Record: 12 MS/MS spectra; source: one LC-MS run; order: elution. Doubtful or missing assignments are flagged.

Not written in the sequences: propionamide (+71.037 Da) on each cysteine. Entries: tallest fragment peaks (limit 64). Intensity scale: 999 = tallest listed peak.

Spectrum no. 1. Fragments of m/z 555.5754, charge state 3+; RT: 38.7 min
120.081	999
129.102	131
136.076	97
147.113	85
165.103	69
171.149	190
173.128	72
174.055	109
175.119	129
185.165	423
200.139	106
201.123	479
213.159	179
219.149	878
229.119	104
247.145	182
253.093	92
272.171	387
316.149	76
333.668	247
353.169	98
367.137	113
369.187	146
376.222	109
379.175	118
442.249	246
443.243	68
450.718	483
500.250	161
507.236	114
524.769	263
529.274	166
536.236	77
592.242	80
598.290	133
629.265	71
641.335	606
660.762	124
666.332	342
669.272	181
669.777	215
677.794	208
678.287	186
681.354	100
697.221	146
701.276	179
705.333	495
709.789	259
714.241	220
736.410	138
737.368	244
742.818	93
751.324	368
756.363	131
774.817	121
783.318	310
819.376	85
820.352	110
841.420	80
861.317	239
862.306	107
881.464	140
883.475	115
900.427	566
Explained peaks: immonium F at 120.081 | y(1)+ at 175.119 | a(2)+ at 219.149 | b(2)+ at 247.145 | y(6)++ at 353.169 | NHD internal at 367.137 | y(3)+ at 379.175 | y(4)+ at 507.236 | y(9)++ at 536.236 | y(10)-NH3++ at 592.242 | y(6)-CH4SO+ at 641.335 | y(11)-CH4SO++ at 677.794 | y(11)-NH3++ at 701.276 | y(6)+ at 705.333 | y(11)++ at 709.789 | y(12)-CH4SO++ at 751.324 | y(7)-CH4SO+ at 756.363 | y(12)-NH3++ at 774.817 | y(12)++ at 783.318 | y(7)+ at 820.352
Assignment: VFW[+31.9898]ENHDPTQGM[+15.9949]R
ID confidence: probable, 85%
Next best: something else - unlikely, 15%

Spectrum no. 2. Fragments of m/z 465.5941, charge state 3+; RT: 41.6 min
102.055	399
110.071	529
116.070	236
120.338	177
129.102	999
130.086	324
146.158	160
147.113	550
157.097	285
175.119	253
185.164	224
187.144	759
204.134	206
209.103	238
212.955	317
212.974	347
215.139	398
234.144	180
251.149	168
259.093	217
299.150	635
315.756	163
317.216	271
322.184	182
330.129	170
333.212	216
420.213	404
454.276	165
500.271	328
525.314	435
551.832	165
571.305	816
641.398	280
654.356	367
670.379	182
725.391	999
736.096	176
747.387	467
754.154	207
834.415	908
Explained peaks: none made
Assignment: not identified

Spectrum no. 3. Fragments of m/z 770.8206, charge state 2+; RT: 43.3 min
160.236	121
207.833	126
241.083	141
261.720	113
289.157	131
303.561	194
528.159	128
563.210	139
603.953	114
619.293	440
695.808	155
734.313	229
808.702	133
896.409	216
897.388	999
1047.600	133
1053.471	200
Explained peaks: b(2)-H2O+ at 241.083 | y(3)+ at 289.157 | b(5)-NH3+ at 528.159 | y(6)+ at 619.293 | y(7)+ at 734.313 | y(8)+ at 897.388 | y(10)+ at 1053.471
Assignment: EENDGVYN[+0.9840]GSWGGR
ID confidence: probable, 90%
Next best: none in contention

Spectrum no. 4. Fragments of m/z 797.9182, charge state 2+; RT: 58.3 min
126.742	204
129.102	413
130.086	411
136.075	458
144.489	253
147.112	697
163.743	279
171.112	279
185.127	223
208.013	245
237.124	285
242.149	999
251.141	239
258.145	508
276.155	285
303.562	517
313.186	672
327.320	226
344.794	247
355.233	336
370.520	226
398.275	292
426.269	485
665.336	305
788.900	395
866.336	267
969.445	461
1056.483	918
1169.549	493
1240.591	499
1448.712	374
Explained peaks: y(1)-H2O+ at 129.102 | y(1)-NH3+ at 130.086 | y(1)+ at 147.112 | b(2)+ at 171.112 | AL internal at 185.127 | b(3)+ at 242.149 | y(2)-H2O+ at 258.145 | y(2)+ at 276.155 | GALA internal at 313.186 | b(4)+ at 355.233 | a(5)+ at 398.275 | b(5)+ at 426.269 | precursor-H2O++ at 788.900 | y(9)+ at 969.445 | y(10)+ at 1056.483 | y(11)+ at 1169.549 | y(12)+ at 1240.591 | b(15)+ at 1448.712
Assignment: LGALALSPEGSTSLEK plus a sodium ion in place of a proton (+21.982 Da), site not determined
ID confidence: probable, 90%
Next best: none in contention

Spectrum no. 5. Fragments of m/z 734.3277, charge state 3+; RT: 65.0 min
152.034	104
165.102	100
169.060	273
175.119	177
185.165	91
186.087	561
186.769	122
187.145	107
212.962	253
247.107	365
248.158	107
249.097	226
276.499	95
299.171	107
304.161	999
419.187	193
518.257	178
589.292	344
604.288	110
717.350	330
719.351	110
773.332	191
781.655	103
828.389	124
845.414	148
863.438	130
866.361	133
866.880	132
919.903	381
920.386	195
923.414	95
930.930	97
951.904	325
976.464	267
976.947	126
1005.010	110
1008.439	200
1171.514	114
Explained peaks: b(2)-NH3+ at 169.060 | y(1)+ at 175.119 | b(2)+ at 186.087 | b(3)+ at 299.171 | y(2)+ at 304.161 | y(3)+ at 419.187 | y(4)+ at 518.257 | y(5)+ at 589.292 | y(6)+ at 717.350 | y(13)++ at 773.332 | y(7)-NH3+ at 828.389 | y(7)+ at 845.414 | y(16)-CH4SO++ at 919.903 | y(16)++ at 951.904 | y(17)++ at 1008.439
Assignment: GQLGNWM[+15.9949]SPAEFQQAVDER, carrying a sodium ion in place of a proton (+21.982 Da) at an undetermined site
ID confidence: probable, 90%
Next best: none in contention

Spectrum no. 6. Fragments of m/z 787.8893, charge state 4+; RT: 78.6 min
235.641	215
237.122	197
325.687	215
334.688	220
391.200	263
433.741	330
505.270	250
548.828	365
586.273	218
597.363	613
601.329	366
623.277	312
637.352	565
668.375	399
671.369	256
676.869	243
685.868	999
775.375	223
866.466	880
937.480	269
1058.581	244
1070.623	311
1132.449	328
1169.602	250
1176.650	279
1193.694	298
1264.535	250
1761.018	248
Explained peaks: y(4)++ at 235.641 | y(6)-H2O++ at 325.687 | y(6)++ at 334.688 | y(8)++ at 433.741 | y(13)++ at 637.352 | y(6)+ at 668.375 | y(14)-H2O++ at 676.869 | y(14)++ at 685.868 | y(8)+ at 866.466 | y(26)-NH3++ at 1169.602 | y(12)+ at 1176.650
Assignment: SPGAFDMSGVGGSLAEAVGSPPPAAAPTPTPPTR with an M+1 precursor
ID confidence: possible, 60%
Next best: something else - possible, 40%

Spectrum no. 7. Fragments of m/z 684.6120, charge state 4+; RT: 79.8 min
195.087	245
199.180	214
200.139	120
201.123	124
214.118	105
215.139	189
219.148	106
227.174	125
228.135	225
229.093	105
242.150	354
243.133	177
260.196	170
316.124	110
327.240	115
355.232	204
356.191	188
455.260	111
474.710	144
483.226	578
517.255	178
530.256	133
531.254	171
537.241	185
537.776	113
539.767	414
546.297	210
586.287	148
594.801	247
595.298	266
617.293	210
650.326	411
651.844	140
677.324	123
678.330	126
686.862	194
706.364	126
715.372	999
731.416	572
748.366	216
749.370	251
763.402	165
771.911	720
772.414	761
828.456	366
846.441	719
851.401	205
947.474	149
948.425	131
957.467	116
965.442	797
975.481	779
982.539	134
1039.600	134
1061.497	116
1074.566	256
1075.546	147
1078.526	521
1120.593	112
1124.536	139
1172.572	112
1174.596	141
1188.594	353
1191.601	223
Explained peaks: b(2)+ at 195.087 | LL-CO internal at 199.180 | KA internal at 200.139 | IS internal at 201.123 | NV internal at 214.118 | LL internal at 227.174 | NI internal at 228.135 | NN internal at 229.093 | IGA internal at 242.150 | SNN internal at 316.124 | LIGA internal at 355.232 | GAIN internal at 356.191 | NNLL internal at 455.260 | b(9)-NH3++ at 474.710 | b(9)++ at 483.226 | b(10)-NH3++ at 531.254 | b(5)+ at 537.241 | y(10)++ at 537.776 | b(10)++ at 539.767 | y(5)+ at 546.297 | y(11)-NH3++ at 586.287 | y(11)++ at 594.801 | y(11)++ isotope at 595.298 | b(6)+ at 650.326 | y(13)++ at 686.862 | y(14)-H2O++ at 706.364 | y(14)++ at 715.372 | y(7)+ at 731.416 | y(15)-NH3++ at 763.402 | y(15)++ at 771.911 | y(15)++ isotope at 772.414 | y(16)++ at 828.456 | y(8)+ at 846.441 | b(8)+ at 851.401 | y(9)-H2O+ at 957.467 | b(9)+ at 965.442 | y(9)+ at 975.481 | b(10)-NH3+ at 1061.497 | b(10)+ at 1078.526 | y(11)+ at 1188.594 | b(11)+ at 1191.601
Assignment: GHLDNISNNLLIGAINVEN[+0.9840]GKANSVR with an M+2 precursor
ID confidence: probable, 90%
Next best: none in contention

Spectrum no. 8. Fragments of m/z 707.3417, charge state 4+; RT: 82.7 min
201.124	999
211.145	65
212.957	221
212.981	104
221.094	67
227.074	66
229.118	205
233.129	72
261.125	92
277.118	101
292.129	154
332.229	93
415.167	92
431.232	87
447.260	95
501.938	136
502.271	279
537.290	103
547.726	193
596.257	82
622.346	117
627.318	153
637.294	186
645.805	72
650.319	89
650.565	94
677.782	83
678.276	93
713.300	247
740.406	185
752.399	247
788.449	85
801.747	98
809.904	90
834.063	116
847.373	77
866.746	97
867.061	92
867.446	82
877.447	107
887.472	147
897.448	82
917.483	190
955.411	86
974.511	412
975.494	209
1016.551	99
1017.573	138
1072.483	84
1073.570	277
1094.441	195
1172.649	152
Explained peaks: a(2)+ at 201.124 | LP internal at 211.145 | b(2)+ at 229.118 | PY-CO internal at 233.129 | PY internal at 261.125 | PAMD internal at 415.167 | PYAV internal at 431.232 | VSFL internal at 447.260 | y(13)+++ at 501.938 | y(13)+++ isotope at 502.271 | y(9)++ at 537.290 | y(11)++ at 622.346 | y(5)+ at 627.318 | y(6)+ at 740.406 | y(13)++ at 752.399 | y(14)++ at 809.904 | y(22)+++ at 834.063 | y(7)+ at 887.472 | b(9)-H2O+ at 955.411 | y(8)+ at 974.511 | y(9)+ at 1073.570 | y(10)+ at 1172.649
Assignment: DLPAMDKDSFSDPYAVVSFLHQSQK with an M+1 precursor
ID confidence: probable, 90%
Next best: none in contention

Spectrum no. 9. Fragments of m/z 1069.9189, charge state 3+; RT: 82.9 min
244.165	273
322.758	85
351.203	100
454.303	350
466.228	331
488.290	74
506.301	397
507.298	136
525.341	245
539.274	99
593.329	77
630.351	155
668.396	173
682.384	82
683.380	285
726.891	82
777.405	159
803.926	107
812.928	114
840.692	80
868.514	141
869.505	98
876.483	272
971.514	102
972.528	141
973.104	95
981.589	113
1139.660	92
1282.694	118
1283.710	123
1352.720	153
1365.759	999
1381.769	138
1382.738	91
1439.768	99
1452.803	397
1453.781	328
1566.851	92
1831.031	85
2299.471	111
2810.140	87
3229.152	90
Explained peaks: y(2)+ at 244.165 | PPGV internal at 351.203 | y(4)+ at 454.303 | PPGVD internal at 466.228 | b(4)-H2O+ at 488.290 | b(4)+ at 506.301 | y(5)+ at 525.341 | y(6)+ at 668.396 | b(6)-H2O+ at 682.384 | y(13)++ at 683.380 | y(14)++ at 726.891 | b(16)-H2O++ at 812.928 | y(8)+ at 868.514 | b(9)+ at 971.514 | y(9)+ at 981.589 | y(11)+ at 1139.660 | b(12)+ at 1282.694 | y(13)+ at 1365.759 | b(13)+ at 1381.769 | y(14)+ at 1452.803
Assignment: KYTLPPGVDPTLVSSSLSPEGTLTVE[+14.0157]APLPK
ID confidence: possible, 40%
Next best: something else - possible, 60%

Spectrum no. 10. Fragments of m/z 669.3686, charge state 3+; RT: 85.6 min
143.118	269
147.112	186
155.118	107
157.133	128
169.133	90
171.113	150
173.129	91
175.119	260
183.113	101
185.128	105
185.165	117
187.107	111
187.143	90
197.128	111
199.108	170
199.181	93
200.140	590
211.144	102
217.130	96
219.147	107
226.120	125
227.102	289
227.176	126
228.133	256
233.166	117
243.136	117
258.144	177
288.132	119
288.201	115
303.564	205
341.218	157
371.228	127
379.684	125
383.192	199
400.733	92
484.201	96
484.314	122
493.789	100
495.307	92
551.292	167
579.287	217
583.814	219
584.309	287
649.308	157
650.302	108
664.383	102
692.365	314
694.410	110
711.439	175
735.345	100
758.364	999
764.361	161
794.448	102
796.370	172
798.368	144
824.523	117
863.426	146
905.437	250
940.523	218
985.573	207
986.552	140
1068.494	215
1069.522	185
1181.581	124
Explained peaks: y(1)+ at 147.112 | a(2)+ at 200.140 | b(2)+ at 228.133 | y(2)-NH3+ at 258.144 | b(3)+ at 341.218 | LLSG internal at 371.228 | y(6)++ at 379.684 | PQEE internal at 484.201 | b(7)-NH3+ at 694.410 | b(7)+ at 711.439 | y(6)+ at 758.364 | b(8)+ at 824.523 | y(7)+ at 905.437 | y(8)+ at 1068.494 | y(9)+ at 1181.581
Assignment: NILLSGLLIYFPQEEQK with an M+1 precursor
ID confidence: confident, 99%
Next best: none in contention

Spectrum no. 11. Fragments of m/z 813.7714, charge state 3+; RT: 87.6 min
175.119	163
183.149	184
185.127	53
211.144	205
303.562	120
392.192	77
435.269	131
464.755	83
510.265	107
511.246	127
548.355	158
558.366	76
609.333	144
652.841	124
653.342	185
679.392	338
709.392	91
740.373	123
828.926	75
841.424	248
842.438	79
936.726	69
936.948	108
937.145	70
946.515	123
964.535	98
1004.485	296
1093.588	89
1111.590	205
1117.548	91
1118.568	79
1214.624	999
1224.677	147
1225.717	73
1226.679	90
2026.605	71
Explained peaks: y(1)+ at 175.119 | IP-CO internal at 183.149 | AI internal at 185.127 | IP internal at 211.144 | y(3)-NH3+ at 392.192 | b(4)+ at 435.269 | y(4)+ at 510.265 | b(5)+ at 548.355 | y(5)+ at 609.333 | b(6)+ at 679.392 | y(6)+ at 740.373 | y(7)+ at 841.424 | b(9)-H2O+ at 946.515 | b(9)+ at 964.535 | y(8)+ at 1004.485 | b(10)-H2O+ at 1093.588 | b(10)+ at 1111.590 | y(10)+ at 1214.624 | b(11)+ at 1224.677
Assignment: LLHAIMPSTFIPLYTMVTFSR with an M+1 precursor
ID confidence: confident, 99%
Next best: none in contention

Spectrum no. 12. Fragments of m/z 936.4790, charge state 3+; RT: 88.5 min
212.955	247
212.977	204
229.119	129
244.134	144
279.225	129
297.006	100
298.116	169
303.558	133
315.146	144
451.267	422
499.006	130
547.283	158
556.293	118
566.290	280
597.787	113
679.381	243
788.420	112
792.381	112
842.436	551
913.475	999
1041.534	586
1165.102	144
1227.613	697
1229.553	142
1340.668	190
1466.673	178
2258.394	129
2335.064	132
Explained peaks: VE internal at 229.119 | WQ internal at 315.146 | y(3)+ at 451.267 | b(6)+ at 547.283 | y(4)+ at 566.290 | y(5)+ at 679.381 | b(8)+ at 788.420 | y(6)+ at 842.436 | y(7)+ at 913.475 | y(8)+ at 1041.534 | y(9)+ at 1227.613
Assignment: ALSAGFIQATDYVEIWQAYLDYLR with an M+1 precursor
ID confidence: probable, 90%
Next best: none in contention

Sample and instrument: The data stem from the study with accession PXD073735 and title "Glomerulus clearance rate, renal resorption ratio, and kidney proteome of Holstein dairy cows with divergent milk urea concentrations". Sample origin: Bos taurus. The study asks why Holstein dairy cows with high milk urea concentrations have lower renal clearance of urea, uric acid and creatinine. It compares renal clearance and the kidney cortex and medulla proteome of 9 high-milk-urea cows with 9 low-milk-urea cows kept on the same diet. Recorded for this sample: strain: German Holstein; material: kidney cortex and medulla; medium: total mixed ration, 15% crude protein. Protein cleavage by trypsin. Mass spectrometer used: Q Exactive HF.